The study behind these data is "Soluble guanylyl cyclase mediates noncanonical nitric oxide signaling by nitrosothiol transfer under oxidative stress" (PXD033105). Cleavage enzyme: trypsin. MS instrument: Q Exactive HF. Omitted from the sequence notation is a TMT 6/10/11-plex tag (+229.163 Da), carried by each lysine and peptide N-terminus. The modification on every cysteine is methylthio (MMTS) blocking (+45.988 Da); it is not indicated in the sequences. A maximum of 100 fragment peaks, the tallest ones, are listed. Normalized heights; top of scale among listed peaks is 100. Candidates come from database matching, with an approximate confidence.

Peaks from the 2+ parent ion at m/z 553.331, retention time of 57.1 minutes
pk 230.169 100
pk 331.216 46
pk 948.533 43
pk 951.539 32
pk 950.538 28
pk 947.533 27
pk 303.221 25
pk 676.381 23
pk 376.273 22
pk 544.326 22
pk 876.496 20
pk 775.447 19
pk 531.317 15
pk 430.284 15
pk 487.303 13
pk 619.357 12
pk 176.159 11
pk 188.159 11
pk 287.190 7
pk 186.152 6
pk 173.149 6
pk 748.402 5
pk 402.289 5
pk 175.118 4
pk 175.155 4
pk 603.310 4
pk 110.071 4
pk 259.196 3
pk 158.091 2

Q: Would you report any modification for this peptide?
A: Yes, the following: oxidation on M3.

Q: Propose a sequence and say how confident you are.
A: TVM[Oxidation]VVVGR
Probability correct: 99%
Alternatives: none in contention

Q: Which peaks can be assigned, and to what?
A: 158.09 is y1-NH3 | 175.12 is y1 | 230.17 is intact tag | 303.22 is a1 | 331.22 is b1 | 402.29 is a2 | 430.28 is b2 | 544.33 is p-H2O++ | 676.38 is b4 | 775.45 is b5

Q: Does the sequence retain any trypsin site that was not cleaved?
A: Zero missed sites.

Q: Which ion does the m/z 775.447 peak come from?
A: Ion b5 is the peak at m/z 775.447: the first 5 residues (TVMVV), charge 1+.